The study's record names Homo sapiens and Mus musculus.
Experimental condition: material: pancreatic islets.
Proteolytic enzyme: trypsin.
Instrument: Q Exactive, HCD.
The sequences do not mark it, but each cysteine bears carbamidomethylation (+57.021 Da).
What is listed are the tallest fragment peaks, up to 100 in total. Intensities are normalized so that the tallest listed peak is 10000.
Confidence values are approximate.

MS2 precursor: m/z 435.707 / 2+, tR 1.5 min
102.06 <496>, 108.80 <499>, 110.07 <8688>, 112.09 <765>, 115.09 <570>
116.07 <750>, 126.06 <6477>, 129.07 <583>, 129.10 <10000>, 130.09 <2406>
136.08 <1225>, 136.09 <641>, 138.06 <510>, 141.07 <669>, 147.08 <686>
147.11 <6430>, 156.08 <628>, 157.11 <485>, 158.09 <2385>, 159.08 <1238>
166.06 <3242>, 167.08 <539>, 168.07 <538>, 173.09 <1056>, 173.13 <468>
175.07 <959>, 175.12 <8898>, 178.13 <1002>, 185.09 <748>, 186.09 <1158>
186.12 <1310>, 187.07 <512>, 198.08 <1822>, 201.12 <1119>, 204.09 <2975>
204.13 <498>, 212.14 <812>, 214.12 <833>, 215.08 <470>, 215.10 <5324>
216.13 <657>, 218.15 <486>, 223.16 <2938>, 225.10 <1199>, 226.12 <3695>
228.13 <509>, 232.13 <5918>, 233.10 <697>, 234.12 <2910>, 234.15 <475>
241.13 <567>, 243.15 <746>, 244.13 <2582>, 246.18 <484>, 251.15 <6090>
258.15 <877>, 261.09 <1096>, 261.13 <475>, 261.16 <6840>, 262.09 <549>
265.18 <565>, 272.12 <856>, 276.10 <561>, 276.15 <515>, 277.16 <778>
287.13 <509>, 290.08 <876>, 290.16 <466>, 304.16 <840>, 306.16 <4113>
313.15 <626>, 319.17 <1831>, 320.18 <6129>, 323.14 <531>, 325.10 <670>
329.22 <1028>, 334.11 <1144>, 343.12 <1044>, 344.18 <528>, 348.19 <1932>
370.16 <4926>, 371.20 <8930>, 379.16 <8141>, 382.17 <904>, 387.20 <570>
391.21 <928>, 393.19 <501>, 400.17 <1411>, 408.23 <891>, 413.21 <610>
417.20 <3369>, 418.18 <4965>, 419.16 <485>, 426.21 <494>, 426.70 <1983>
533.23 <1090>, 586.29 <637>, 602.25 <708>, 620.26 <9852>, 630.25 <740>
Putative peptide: LHSDQDR
Posterior probability: 85%
Runners-up: another sequence or form (prob. 15%)
Monoisotopic mass: 869.3991 Da; Intensity explained: 32%; Measured neutral mass: 869.399 Da; Residues whose order the peaks leave open: D4-D6
Marked peaks: immonium H 110.07; immonium R-NH3 112.09; y1-H2O 157.11; y1-NH3 158.09; y1 175.12; a2 223.16; b2 251.15; b3-H2O 320.18; y6-H2O²⁺ 370.16; y6²⁺ 379.16; p-H2O²⁺ 426.70; y4 533.23; y5-H2O 602.25; y5 620.26